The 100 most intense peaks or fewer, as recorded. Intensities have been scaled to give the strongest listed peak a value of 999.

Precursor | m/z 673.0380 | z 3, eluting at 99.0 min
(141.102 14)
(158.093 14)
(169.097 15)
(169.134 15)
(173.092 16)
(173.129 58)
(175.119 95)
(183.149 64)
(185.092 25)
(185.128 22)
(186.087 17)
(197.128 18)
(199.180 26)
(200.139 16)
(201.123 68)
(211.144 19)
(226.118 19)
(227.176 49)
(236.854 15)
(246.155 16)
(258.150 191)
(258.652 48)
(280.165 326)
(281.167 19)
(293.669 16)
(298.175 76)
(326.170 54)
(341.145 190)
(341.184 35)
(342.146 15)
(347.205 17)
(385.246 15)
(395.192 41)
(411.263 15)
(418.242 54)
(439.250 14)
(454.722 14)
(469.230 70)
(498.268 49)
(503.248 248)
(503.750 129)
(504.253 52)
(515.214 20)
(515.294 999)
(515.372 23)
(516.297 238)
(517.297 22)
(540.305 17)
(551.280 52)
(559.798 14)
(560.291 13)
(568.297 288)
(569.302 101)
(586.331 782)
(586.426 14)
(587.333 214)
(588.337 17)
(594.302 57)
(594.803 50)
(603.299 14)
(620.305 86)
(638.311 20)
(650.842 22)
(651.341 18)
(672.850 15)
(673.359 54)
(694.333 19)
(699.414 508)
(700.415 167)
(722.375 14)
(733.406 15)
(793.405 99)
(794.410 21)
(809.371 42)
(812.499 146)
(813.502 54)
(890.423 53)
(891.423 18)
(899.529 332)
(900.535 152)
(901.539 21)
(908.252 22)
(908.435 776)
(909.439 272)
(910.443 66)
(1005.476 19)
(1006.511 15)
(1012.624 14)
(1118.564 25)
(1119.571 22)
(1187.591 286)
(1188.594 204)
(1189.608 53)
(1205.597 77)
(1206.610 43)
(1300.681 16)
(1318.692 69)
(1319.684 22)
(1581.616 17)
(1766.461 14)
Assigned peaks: 175.119 is y1 +R | 246.155 is y2 +A | 347.205 is y3 +T | 418.242 is y4 +A | 515.294 is y5 +P | 258.150 is y5++ | 586.331 is y6 +A | 293.669 is y6++ | 699.414 is y7 +L | 812.499 is y8 +L | 899.529 is y9 +S | 1012.624 is y10 +L | 197.128 is b2 +VP | 326.170 is b3 +E | 439.250 is b4 +L | 568.297 is b5 +E | 722.375 is b7 +PG | 793.405 is b8 +A | 908.435 is b9 +D | 1005.476 is b10 +P | 1118.564 is b11 +L | 1205.597 is b12 +S | 1318.692 is b13 +L | 158.093 is y1-NH3 | 498.268 is y5-NH3 | 890.423 is b9-H2O | 1187.591 is b12-H2O | 1300.681 is b13-H2O | 169.134 is a2 | 298.175 is a3 | 411.263 is a4 | 540.305 is a5 | 141.102 is internal-AP-CO | 169.097 is internal-AP | 173.092 is internal-AT | 173.129 is internal-LS-CO | 183.149 is internal-PL-CO | 185.128 is internal-LA | 199.180 is internal-LL-CO | 201.123 is internal-LS | 211.144 is internal-PL | 226.118 is internal-PGA | 227.176 is internal-LL | 341.145 is internal-PGAD | 341.184 is internal-APAT | 385.246 is internal-SLLA | 469.230 is internal-PELE | 551.280 is internal-PGADPL | 258.652 is y5++ 13C | 342.146 is internal-PGAD 13C | 516.297 is y5 13C | 517.297 is y5 13C2 | 569.302 is b5 13C | 587.333 is y6 13C | 588.337 is y6 13C2 | 700.415 is y7 13C | 794.410 is b8 13C | 813.502 is y8 13C | 891.423 is b9-H2O 13C | 900.535 is y9 13C | 901.539 is y9 13C2 | 909.439 is b9 13C | 910.443 is b9 13C2 | 1119.571 is b11 13C | 1188.594 is b12-H2O 13C | 1189.608 is b12-H2O 13C2 | 1206.610 is b12 13C | 1319.684 is b13 13C
Candidate: VPELEPGADPLSLLAPATAR
Estimated confidence: 95%
Formula: C90H149N23O29
Calculated monoisotopic mass: 2016.0892 Da
Matched intensity: 84%
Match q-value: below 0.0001
Protein match: Transcriptional regulator MraZ (mraZ, A1AZK0)
Position in protein: 147-166
Organism: Paracoccus denitrificans
Measured neutral mass: 2016.092 Da
Order not shown by the fragments: V1-P2, P6-G7

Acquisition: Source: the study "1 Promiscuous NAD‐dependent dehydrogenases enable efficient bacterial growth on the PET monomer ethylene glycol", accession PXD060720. Derived from Paracoccus denitrificans SD1. Conditions of this sample: material: cells. Digestion enzyme: trypsin. Fragmentation by HCD; spectra measured on Orbitrap Exploris 480.